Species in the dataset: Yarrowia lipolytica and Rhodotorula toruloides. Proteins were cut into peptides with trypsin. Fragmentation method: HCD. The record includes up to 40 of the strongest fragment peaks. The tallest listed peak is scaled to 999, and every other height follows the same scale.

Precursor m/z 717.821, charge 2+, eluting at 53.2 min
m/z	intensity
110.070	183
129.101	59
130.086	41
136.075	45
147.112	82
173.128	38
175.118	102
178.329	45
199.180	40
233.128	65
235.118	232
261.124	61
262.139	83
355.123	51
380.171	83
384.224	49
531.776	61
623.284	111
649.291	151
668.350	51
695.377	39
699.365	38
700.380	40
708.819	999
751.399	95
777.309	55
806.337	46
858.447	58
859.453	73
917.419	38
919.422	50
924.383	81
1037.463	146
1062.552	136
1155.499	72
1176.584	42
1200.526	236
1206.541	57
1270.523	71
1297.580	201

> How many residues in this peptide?
Its length is 11 residues.

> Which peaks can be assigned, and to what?
110.07  imm(H)
129.10  y1-H2O
130.09  y1-NH3
136.08  imm(Y)
147.11  y1
233.13  internal PY-CO
235.12  b2
261.12  internal PY
262.14  y2
380.17  b3-H2O
649.29  y10++
708.82  precursor-H2O++
777.31  y6
924.38  y7
1037.46  y8
1155.50  b9-H2O
1200.53  y9
1270.52  b10-H2O
1297.58  y10

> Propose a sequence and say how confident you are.
HPYLFSC[Nethylmaleimide]AEDK
How sure: 99%
Other candidates: n/a

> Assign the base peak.
m/z 708.819 is precursor-H2O++: the whole peptide after loss of water.

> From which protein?
Pre-mRNA-splicing factor PRP46 (RHTO0S_04e08966g, A0A061AQC3, Rhodotorula toruloides), residues 209 to 219.

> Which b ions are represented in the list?
b2.

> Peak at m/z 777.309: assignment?
The peak at m/z 777.309 is assigned to y6, which represents the last 6 residues (SCAEDK), charge 1+.